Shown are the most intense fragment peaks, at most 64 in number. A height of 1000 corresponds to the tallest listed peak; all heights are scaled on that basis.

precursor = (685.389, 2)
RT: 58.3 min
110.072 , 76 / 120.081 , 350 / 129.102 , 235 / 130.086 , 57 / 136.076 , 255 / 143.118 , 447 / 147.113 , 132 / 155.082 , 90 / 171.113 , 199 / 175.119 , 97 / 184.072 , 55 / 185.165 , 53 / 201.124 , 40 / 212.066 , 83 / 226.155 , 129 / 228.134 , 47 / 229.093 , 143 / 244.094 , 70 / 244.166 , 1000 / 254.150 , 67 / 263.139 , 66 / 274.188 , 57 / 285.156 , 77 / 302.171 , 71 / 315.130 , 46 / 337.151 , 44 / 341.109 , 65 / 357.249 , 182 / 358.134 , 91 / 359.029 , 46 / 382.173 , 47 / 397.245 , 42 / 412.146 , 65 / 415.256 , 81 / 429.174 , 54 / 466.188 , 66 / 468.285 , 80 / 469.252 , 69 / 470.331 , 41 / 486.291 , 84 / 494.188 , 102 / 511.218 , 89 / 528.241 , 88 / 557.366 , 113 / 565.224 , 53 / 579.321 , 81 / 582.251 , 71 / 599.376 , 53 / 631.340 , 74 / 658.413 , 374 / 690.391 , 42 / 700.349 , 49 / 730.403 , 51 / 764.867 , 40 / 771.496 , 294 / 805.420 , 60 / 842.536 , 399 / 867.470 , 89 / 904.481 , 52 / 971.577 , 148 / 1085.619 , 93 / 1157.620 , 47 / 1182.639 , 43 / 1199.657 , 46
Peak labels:
129.10 → y1-H2O
130.09 → y1-NH3
143.12 → a2
147.11 → y1
171.11 → b2
201.12 → int. SL
226.16 → y2-H2O
228.13 → int. LN
229.09 → int. NN
244.09 → int. NE
244.17 → y2
285.16 → b3
302.17 → int. ITS
315.13 → int. NEA
357.25 → y3
358.13 → int. NNE
382.17 → b4-NH3
415.26 → int. ITSL
429.17 → int. NNEA
470.33 → y4
486.29 → y9²⁺
511.22 → b5-NH3
528.24 → b5
557.37 → y5
582.25 → b6-NH3
658.41 → y6
771.50 → y7
842.54 → y8
971.58 → y9
1085.62 → y10
1182.64 → y11-NH3
1199.66 → y11
Sequences that fit:
  GLNNEAITSLLPK (confidence 99%)
Share of listed intensity explained: 67% | Bond coverage: 11 of 12 | From protein: Vitellogenin domain-containing protein (APOB, A0ABI7X5H2) | Protein positions: 352-364 | Protein's organism: Felis catus | Observed mass: 1368.763 Da | Stretches of unproven order: G1-L2

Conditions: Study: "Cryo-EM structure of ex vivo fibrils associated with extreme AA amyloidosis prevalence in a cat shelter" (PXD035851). The sample was obtained from Felis catus. Sample conditions: strain: domestic short hair; material: kidney; health: AA amyloidosis with renal failure; setting: animal shelter. Enzyme used for proteolysis: trypsin. Mass spectrometer Q Exactive, fragmentation HCD.